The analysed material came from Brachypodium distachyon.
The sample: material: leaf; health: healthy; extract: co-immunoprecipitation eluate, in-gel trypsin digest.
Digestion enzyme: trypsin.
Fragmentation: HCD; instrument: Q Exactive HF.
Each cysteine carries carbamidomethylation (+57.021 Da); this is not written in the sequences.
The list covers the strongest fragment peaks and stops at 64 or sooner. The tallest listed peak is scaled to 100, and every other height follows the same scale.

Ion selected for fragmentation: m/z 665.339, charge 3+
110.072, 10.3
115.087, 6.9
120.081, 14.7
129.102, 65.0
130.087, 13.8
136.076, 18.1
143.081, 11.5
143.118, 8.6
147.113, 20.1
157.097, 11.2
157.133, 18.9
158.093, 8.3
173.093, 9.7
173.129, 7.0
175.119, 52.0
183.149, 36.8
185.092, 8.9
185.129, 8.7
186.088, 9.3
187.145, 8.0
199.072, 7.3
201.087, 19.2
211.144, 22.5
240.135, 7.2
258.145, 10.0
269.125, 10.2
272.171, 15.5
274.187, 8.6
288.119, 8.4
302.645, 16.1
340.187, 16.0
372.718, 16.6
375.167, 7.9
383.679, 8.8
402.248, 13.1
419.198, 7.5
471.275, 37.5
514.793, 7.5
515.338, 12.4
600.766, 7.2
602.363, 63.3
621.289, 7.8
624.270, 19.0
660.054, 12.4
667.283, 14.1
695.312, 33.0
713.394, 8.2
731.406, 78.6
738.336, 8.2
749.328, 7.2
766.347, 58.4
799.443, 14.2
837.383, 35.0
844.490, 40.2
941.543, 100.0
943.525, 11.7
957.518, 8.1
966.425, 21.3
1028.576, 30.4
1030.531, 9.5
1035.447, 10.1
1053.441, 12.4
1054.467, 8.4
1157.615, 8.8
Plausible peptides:
1) VSHDNAAAAESPLESIQVR, very strong, 99%
Elemental formula: C83H136N26O31 | Share of listed intensity explained: 69% | Cleavages seen: 13 of 18 | Protein match: D-3-phosphoglycerate dehydrogenase (LOC100841053, I1I7I4) | Protein positions: 489-507 | Organism: Brachypodium distachyon
Fragment annotation:
110.072, 10.3 immonium H
115.087, 6.9 int(AA-CO)
120.081, 14.7 ?
129.102, 65.0 ?
130.087, 13.8 ?
136.076, 18.1 ?
143.081, 11.5 int(AA)
143.118, 8.6 ?
147.113, 20.1 ?
157.097, 11.2 int(SP-CO)
157.133, 18.9 ?
158.093, 8.3 y1-NH3
173.093, 9.7 int(AE-CO)
173.129, 7.0 ?
175.119, 52.0 y1
183.149, 36.8 int(PL-CO)
185.092, 8.9 int(SP)
185.129, 8.7 ?
186.088, 9.3 int(NA)
187.145, 8.0 ?
199.072, 7.3 ?
201.087, 19.2 int(AE)
211.144, 22.5 int(PL)
240.135, 7.2 ?
258.145, 10.0 ?
269.125, 10.2 ?
272.171, 15.5 ?
274.187, 8.6 y2
288.119, 8.4 int(AES)
302.645, 16.1 ?
340.187, 16.0 int(PLE)
372.718, 16.6 ?
375.167, 7.9 b8-NH3²⁺
383.679, 8.8 b8²⁺
402.248, 13.1 y3
419.198, 7.5 b9²⁺
471.275, 37.5 y8²⁺
514.793, 7.5 y9²⁺
515.338, 12.4 y4
600.766, 7.2 ?
602.363, 63.3 y5
621.289, 7.8 ?
624.270, 19.0 b6
660.054, 12.4 ?
667.283, 14.1 ?
695.312, 33.0 b7
713.394, 8.2 y6-H2O
731.406, 78.6 y6
738.336, 8.2 ?
749.328, 7.2 b8-NH3
766.347, 58.4 b8
799.443, 14.2 ?
837.383, 35.0 b9
844.490, 40.2 y7
941.543, 100.0 y8
943.525, 11.7 ?
957.518, 8.1 ?
966.425, 21.3 b10
1028.576, 30.4 y9
1030.531, 9.5 ?
1035.447, 10.1 b11-H2O
1053.441, 12.4 ?
1054.467, 8.4 ?
1157.615, 8.8 y10